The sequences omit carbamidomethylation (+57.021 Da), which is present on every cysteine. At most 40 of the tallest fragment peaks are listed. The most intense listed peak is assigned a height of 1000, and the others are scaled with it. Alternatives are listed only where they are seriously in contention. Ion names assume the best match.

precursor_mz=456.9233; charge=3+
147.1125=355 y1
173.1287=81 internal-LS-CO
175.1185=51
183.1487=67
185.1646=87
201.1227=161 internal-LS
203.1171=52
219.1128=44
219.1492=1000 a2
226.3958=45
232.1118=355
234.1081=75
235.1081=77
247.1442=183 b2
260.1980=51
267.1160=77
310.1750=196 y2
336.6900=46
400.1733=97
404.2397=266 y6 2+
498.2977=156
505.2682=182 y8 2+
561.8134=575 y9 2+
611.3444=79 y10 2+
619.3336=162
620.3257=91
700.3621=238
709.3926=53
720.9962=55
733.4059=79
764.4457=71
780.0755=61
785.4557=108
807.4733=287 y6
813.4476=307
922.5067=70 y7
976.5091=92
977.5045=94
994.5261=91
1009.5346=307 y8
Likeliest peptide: FVLSDVREIYK, almost certain
Chemical formula: C64H101N15O18
Precursor mass error: +2.3 ppm
Taxon: Bdellovibrio bacteriovorus
Observed mass: 1367.748 Da

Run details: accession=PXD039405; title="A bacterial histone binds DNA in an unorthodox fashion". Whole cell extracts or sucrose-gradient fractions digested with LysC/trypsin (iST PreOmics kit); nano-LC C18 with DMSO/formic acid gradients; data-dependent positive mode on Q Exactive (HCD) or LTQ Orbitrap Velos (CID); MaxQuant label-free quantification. The sample: organism: Bdellovibrio bacteriovorus; material: cells; extract: whole cell extract; method: Q Exactive, HCD, 120 min gradient. Proteins were subjected to digestion with trypsin. Peptides were fragmented with HCD.